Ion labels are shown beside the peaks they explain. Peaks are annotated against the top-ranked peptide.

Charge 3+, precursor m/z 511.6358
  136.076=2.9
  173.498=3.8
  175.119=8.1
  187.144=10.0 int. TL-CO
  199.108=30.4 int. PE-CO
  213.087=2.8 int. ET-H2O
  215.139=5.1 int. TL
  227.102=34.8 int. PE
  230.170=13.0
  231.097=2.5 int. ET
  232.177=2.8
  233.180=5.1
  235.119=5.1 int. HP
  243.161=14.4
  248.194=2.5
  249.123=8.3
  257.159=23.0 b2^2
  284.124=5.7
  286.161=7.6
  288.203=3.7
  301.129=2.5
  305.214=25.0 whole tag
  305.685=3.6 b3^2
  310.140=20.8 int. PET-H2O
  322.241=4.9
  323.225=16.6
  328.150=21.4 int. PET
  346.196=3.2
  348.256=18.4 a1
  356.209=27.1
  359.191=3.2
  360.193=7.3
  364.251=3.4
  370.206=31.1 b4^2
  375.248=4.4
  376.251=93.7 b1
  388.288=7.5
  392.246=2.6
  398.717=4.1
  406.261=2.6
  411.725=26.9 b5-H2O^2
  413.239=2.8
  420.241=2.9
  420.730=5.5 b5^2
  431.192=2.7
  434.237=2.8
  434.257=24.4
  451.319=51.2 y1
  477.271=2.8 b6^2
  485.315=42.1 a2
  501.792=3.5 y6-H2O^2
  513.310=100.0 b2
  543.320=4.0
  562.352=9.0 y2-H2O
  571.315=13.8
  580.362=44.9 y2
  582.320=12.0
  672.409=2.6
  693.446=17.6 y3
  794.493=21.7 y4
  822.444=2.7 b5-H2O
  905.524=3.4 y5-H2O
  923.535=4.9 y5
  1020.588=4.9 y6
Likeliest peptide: [TMTpro]-AHPETLEK[TMTpro]
Est. probability: 0.99
Calculated mass: 1531.8855 Da
Intensity explained: 74%
Cleavages seen: 7 of 7
From protein: Myoglobin (Mb, Q9QZ76)
Protein positions: 36-43
Taxon: Rattus norvegicus
Neutral mass: 1531.886 Da
Residues the ladder does not order: none

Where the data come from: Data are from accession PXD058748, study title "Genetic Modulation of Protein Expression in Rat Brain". Taxonomy: Rattus norvegicus. Cleavage enzyme: trypsin. Instrument and fragmentation method: Orbitrap Fusion, HCD.